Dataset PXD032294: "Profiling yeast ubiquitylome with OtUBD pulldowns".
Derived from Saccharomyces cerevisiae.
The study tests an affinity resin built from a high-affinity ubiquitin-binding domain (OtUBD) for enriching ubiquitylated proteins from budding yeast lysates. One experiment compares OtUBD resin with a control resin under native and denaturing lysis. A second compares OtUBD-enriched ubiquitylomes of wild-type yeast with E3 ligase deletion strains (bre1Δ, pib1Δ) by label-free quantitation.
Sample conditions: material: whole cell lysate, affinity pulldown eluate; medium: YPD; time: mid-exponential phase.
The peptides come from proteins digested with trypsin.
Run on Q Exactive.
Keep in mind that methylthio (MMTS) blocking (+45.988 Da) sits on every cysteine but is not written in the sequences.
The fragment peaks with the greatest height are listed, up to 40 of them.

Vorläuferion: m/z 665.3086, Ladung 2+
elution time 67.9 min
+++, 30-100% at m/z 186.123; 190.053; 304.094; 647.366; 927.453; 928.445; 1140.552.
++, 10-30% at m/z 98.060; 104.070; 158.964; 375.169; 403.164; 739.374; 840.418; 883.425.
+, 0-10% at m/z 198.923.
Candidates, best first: {"[+42.0106]-M[+15.9949]NVSTSTFQTR": "99%"}
Mods: acetylation on the N-terminus and oxidation on M1
Monoisotopic mass: 1328.6031 Da
Intensity explained: 63%
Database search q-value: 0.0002
Source protein: DNA-directed RNA polymerase II subunit RPB4 (RPB4, P20433)
Residues: 1-11
Species: Saccharomyces cerevisiae
Measured neutral mass: 1328.603 Da
Stretches of unproven order: S6-R11
Annotated peaks: 739.37 (y6), 840.42 (y7), 927.45 (y8), 1140.55 (y10), 190.05 (b1), 304.09 (b2), 403.16 (b3), 375.17 (a3)